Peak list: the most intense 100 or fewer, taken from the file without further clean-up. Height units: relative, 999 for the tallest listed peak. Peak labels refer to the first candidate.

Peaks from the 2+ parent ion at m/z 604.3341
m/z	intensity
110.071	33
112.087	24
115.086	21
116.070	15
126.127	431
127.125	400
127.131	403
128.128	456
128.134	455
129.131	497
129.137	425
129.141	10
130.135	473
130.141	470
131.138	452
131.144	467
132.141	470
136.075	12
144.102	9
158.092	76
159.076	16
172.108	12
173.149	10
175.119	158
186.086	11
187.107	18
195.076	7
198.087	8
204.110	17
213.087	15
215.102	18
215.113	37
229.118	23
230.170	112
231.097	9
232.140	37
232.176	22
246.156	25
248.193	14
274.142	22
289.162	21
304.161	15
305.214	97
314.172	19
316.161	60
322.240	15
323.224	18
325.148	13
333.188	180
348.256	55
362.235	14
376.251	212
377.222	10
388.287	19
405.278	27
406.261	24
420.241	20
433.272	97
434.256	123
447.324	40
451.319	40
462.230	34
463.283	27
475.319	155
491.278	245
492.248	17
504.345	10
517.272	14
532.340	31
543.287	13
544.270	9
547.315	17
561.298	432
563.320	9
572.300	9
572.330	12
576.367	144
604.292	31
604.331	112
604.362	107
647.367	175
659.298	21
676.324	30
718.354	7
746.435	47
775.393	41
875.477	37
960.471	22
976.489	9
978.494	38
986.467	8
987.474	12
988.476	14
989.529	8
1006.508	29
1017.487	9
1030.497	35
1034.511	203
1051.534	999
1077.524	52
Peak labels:
175.12  y1
232.14  y2
333.19  y3
462.23  y4
561.30  y5
676.32  y6
775.39  y7
433.27  b1
532.34  b2
647.37  b3
746.44  b4
875.48  b5
158.09  y1-NH3
215.11  y2-NH3
316.16  y3-NH3
543.29  y5-H2O
544.27  y5-NH3
659.30  y6-NH3
405.28  a1
504.35  a2
604.33  p²⁺
314.17  int(VDV)
112.09  immonium R-NH3
305.21  cleaved tag
126.13  reporter ion
127.13  reporter ion
127.13  reporter ion
128.13  reporter ion
128.13  reporter ion
129.13  reporter ion
129.14  reporter ion
129.14  reporter ion
130.14  reporter ion
130.14  reporter ion
131.14  reporter ion
131.14  reporter ion
132.14  reporter ion
Potential peptides: {"(+304.21)-QVDVETGR": 0.99}
PTMs: a TMTpro tag on the N-terminus
Error: +0.6 ppm
Explained intensity: 68%
Bond coverage: 7 of 7
Source protein: MKIAA0187 protein (Bms1, Q6ZQH0)

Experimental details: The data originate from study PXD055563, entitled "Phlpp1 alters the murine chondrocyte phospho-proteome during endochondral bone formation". Sample from Mus musculus. Conditions of this sample: material: chondrocytes; extract: total protein (unenriched); fraction: 01. Protein digestion was performed with trypsin. Instrument = Orbitrap Fusion Lumos.